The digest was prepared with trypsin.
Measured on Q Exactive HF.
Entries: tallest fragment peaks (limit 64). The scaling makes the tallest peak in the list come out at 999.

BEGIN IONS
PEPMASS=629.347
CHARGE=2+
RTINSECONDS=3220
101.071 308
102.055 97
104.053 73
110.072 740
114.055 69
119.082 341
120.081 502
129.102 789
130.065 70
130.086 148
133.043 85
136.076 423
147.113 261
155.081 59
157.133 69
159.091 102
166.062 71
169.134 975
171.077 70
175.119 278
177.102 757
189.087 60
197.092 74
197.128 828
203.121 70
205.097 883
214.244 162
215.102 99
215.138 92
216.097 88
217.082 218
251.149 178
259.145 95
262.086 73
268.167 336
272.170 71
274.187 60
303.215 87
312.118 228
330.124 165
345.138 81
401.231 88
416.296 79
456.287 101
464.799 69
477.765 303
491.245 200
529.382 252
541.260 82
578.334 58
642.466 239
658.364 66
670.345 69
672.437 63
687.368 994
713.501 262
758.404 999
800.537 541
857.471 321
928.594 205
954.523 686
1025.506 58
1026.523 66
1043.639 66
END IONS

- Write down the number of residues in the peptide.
  Residue count: 12.

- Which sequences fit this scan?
  GFVPVAPVNTEK
Assignment confidence: firm, 99%

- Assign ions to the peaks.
  y7 = 758.404; y6 = 687.368; b2 = 205.097; y1-18 = 129.102; a2 = 177.102; y9 = 954.523; F immonium = 120.081; internal PVA = 268.167; y8 = 857.471; y9^2 = 477.765; y1 = 147.113; y4 = 491.245; y1-17 = 130.086; E immonium = 102.055; internal PVNTE = 541.260; internal NTE = 345.138; y6-17 = 670.345

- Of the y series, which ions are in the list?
  y1, y4, y6, y7, y8 and y9.

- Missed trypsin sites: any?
  Missed sites: 0.

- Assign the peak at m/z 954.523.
  Peak at m/z 954.523, assigned y9: the last 9 residues (PVAPVNTEK), charge 1+.